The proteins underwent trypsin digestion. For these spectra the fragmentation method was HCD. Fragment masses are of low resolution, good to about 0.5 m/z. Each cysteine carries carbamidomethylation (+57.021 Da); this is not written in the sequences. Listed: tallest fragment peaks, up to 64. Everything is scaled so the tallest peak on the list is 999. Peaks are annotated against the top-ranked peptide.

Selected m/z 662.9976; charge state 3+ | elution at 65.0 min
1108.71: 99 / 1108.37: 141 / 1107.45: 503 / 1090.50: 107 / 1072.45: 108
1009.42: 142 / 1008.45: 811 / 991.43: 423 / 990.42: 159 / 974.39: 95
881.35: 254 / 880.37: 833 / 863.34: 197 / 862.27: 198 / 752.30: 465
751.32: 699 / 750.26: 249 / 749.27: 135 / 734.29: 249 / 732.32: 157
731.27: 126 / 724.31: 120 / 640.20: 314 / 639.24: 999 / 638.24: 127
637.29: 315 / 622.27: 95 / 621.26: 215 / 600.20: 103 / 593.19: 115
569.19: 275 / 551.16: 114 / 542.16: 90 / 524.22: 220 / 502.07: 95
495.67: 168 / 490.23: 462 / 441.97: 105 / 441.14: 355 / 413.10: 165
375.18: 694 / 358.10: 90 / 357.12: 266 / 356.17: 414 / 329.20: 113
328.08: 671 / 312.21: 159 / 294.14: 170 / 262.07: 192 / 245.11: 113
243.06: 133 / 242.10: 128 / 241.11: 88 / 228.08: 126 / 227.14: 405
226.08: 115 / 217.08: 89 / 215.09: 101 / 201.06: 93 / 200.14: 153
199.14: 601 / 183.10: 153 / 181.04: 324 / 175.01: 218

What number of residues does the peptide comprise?
Number of residues: 17.

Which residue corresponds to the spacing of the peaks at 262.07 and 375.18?
A gap of 113.11 fits leucine or isoleucine (L/I), residue mass 113.08.

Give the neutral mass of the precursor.
By the relation M = (m/z − 1.00728) × 3, M is 1985.971 Da.

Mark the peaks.
175.01 [y1 +R]; 262.07 [y2 +S]; 375.18 [y3 +L]; 490.23 [y4 +D]; 637.29 [y5 +F]; 751.32 [y6 +N]; 880.37 [y7 +E]; 1008.45 [y8 +Q]; 1107.45 [y9 +V]; 732.32 [y12^2 +DIQ]; 199.14 [b2 +PT]; 312.21 [b3 +L]; 524.22 [b5 +PD]; 639.24 [b6 +D]; 441.14 [b8^2 +IQ]; 749.27 [b13^2]; 245.11 [y2-NH3]; 990.42 [y8-H2O]; 181.04 [b2-H2O]; 294.14 [b3-H2O]; 621.26 [b6-H2O]; 734.29 [b7-H2O or y6-NH3]; 1090.50 [y9-NH3 or b10-NH3]; 622.27 [b6-H2O 13C]; 638.24 [y5 13C]; 640.20 [b6 13C]; 881.35 [y7 13C]; 1009.42 [y8 13C]; 1108.37 [y9 13C]

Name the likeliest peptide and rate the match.
PTLPDDIQVQENFDLSR
Assignment confidence: 99%
Not ruled out: nothing close

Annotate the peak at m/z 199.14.
The peak at m/z 199.14 belongs to b2, i.e. the first 2 residues (PT), charge 1+.

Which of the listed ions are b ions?
b2, b3, b5, b6, b8 and b13.

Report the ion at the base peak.
The identity of the m/z 639.24 peak is b6: the first 6 residues (PTLPDD), charge 1+.